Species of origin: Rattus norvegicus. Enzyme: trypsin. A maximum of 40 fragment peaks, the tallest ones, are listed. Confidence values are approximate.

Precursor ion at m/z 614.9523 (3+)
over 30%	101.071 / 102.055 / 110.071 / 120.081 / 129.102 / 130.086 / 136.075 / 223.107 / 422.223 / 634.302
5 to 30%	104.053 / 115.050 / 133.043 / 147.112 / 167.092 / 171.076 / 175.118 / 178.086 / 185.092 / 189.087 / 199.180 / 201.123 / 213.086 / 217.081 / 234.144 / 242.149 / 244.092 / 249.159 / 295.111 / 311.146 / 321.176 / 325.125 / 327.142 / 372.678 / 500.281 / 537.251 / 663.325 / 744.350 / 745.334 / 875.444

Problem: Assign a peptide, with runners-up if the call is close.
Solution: {"GGETSEMYLIQPDTSSK": "99%"}

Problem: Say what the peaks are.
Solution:
* 101.071 = immonium Q
* 102.055 = immonium E
* 104.053 = immonium M
* 115.050 = b2
* 129.102 = y1-H2O
* 130.086 = y1-NH3
* 136.075 = immonium Y
* 147.112 = y1
* 171.076 = internal TS-H2O
* 185.092 = internal PD-CO
* 189.087 = internal TS
* 213.086 = internal PD
* 217.081 = internal SE
* 234.144 = y2
* 242.149 = internal IQ
* 244.092 = b3
* 295.111 = internal MY
* 321.176 = y3
* 372.678 = y7-H2O^2+
* 422.223 = y4
* 537.251 = y5
* 634.302 = y6
* 744.350 = y7-H2O
* 745.334 = y7-NH3
* 875.444 = y8

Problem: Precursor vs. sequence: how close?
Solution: That is an error of -0.1 ppm, since the calculated m/z is 614.9524.